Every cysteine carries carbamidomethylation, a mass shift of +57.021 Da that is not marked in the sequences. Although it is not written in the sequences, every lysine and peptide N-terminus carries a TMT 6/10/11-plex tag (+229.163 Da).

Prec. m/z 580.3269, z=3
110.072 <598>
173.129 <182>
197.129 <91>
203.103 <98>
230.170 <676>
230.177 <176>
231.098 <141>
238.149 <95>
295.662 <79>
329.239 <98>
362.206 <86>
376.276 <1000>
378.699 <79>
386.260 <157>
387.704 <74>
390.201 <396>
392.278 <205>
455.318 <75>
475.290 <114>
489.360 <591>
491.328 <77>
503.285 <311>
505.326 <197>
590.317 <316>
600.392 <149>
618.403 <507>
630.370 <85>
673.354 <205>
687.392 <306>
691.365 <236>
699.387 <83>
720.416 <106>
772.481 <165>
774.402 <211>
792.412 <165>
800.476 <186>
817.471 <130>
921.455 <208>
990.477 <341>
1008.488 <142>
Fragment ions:
int. TT 203.103
whole tag 230.170
int. TE 231.098
a1 362.206
y1 376.276
b1 390.201
a2 475.290
y2 489.360
b2 503.285
b3 590.317
y3-H2O 600.392
y3 618.403
b4-H2O 673.354
b4 691.365
b5-H2O 774.402
b5 792.412
b6 921.455
b7-H2O 990.477
b7 1008.488
Peptide candidates:
1) CISTTESIEIK: 99%
Calculated monoisotopic mass: 1737.9588 Da | Mass error: +0.0 ppm | Cleavages seen: 10 of 10 | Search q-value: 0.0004 | Protein's organism: Homo sapiens | Precursor neutral mass: 1737.959 Da

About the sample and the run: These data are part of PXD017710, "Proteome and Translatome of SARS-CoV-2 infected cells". The origin of the sample is Homo sapiens. Sample details: run type: fraction series; material: cells; fraction: 4. Protease: trypsin. MS2 spectra: HCD, acquired on Q Exactive HF.